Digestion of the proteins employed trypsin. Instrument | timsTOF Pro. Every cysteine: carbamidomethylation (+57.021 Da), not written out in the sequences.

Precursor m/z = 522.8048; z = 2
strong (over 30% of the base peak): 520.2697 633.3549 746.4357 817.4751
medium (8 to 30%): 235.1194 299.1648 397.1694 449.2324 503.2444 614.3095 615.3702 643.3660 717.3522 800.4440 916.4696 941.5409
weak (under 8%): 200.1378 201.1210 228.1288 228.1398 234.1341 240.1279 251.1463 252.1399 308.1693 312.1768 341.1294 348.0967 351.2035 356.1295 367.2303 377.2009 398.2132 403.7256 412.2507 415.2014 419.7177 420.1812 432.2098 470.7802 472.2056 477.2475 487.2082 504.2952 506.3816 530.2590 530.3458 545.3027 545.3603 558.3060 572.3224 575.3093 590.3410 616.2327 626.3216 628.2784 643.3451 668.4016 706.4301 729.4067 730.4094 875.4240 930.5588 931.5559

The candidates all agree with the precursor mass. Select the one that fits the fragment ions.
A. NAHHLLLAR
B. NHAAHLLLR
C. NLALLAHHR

NLALLAHHR, listed as C.

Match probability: 99%
Peak assignments: 200.1378 = a2, 228.1288 = b2, 299.1648 = b3, 312.1768 = y2, 412.2507 = b4, 432.2098 = y3-NH3, 449.2324 = y3, 503.2444 = y4-NH3, 520.2697 = y4, 633.3549 = y5, 729.4067 = y6-NH3, 746.4357 = y6, 800.4440 = y7-NH3, 817.4751 = y7, 930.5588 = y8, 931.5559 = y8 iso1